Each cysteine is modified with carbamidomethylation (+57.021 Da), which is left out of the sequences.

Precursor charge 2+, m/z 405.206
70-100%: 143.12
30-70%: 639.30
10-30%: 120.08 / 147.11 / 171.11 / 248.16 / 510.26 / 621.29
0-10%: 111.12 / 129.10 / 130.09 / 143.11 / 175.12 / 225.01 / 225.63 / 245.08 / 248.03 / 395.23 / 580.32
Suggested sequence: GLEDFTK (uncertain); GIEDFTK (uncertain)
Fragment annotation, taking the likeliest candidate: 120.08 [imm(F)], 129.10 [y1-H2O], 130.09 [y1-NH3], 143.12 [a2], 147.11 [y1], 171.11 [b2], 245.08 [int ED], 248.16 [y2], 395.23 [y3], 510.26 [y4], 621.29 [y5-H2O], 639.30 [y5]

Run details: The peptides result from digestion with trypsin. The data come from Q Exactive Plus.